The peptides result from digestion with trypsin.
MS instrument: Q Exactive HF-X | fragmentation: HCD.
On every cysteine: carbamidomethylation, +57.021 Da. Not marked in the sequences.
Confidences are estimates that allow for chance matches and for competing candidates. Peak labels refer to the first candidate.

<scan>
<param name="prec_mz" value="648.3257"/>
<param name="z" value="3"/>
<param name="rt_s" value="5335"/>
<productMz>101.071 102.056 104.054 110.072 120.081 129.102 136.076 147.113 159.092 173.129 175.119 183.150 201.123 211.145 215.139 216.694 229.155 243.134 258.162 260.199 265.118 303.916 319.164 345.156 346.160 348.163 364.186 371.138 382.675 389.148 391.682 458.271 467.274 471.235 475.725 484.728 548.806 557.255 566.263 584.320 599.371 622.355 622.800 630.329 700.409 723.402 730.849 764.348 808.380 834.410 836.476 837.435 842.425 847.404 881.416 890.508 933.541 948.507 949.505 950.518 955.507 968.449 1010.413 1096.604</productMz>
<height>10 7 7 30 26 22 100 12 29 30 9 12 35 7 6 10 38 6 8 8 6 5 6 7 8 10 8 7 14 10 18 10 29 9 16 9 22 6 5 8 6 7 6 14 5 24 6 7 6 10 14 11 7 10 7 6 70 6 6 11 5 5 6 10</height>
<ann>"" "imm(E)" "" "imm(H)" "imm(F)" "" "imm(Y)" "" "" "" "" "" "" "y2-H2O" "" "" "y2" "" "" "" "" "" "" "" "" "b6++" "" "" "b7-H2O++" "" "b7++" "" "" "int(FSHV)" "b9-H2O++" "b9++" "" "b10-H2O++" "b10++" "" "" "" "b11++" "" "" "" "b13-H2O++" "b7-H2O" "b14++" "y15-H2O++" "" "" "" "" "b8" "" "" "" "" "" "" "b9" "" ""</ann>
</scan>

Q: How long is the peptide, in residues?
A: The peptide has 17 residues.

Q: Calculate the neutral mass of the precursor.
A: 1941.955 Da = 3 × (m/z − 1.00728).

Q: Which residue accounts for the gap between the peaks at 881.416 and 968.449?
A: The two peaks differ by 87.033; this matches serine (S), residue mass 87.032.

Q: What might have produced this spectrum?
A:
1. RTHNGESVSYLFSHVPL (confidence 90%)
Likely co-fragmented peptide: SLYPLTFTQVK [z=2] - y1 (147.11), b2 (201.12), b3 (364.19), y5 (622.36), y6 (723.40), y8 (933.54), y9 (1096.60)